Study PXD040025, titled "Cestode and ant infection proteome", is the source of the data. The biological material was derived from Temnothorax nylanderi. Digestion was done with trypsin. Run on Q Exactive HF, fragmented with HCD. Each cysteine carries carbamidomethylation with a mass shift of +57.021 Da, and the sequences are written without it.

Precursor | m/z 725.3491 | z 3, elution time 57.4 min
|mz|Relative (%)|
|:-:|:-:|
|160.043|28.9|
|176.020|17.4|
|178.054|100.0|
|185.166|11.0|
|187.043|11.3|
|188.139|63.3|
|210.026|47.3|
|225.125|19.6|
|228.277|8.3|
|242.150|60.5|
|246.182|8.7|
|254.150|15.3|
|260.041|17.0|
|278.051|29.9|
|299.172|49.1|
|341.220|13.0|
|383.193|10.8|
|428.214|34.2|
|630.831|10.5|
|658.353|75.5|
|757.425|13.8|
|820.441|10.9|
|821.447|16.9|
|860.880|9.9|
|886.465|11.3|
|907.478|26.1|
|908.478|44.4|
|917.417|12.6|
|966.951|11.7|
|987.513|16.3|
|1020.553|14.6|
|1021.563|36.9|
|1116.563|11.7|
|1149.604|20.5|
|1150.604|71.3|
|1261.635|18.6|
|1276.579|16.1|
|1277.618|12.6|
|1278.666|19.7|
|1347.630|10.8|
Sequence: IQVLEDEACETEVPEREK (very strong, 99%)
Modified residues: only the fixed ones
Formula: C90H148N24O36S
Monoisotopic mass: 2173.0209 Da
Cleavages seen: 10 of 17
Precursor neutral mass: 2173.025 Da
Residues whose order the peaks leave open: I1-Q2, E5-E7, P14-K18
Labelled peaks: 658.353 is y_5; 757.425 is y_6; 886.465 is y_7; 987.513 is y_8; 1116.563 is y_9; 1276.579 is y_10; 1347.630 is y_11; 860.880 is y_14^2; 917.417 is y_15^2; 966.951 is y_16^2; 242.150 is b_2; 341.220 is b_3; 225.125 is b_2-17